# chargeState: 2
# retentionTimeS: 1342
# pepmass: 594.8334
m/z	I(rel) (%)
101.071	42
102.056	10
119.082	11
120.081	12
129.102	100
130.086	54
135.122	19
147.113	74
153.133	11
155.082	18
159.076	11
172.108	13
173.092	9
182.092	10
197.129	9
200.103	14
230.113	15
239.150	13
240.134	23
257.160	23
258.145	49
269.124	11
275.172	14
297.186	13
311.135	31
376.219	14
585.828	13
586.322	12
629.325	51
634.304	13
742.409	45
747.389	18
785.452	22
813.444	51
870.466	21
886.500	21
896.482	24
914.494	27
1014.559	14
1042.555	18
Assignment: ERLTELATQK (confidence 0.99)
Modified residues: none | Precursor error: +1.0 ppm | Matched intensity: 75% | Backbone bonds with an ion: 5 of 9 | Residues the ladder does not order: E1-E5
Interpreted peaks:
  129.102 y1-H2O
  147.113 y1
  130.086 y1-NH3
  629.325 b5
  813.444 b7
  258.145 y2-NH3
  742.409 b6
  101.071 imm(Q)
  914.494 b8
  896.482 b8-H2O
  257.160 y2-H2O
  785.452 a7
  886.500 a8
  155.082 int. AT-H2O
  1042.555 b9
  230.113 int. TQ
  275.172 y2
  1014.559 a9
  376.219 y3
  585.828 prec-H2O++
  586.322 prec-NH3++
  269.124 b2-NH3
  102.056 a1
  173.092 int. AT

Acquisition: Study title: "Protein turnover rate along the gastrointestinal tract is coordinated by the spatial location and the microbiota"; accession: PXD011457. The sample was obtained from Mus musculus. Conditions of this sample: treatment: germ-free. enzyme=trypsin. Method used for fragmentation: HCD.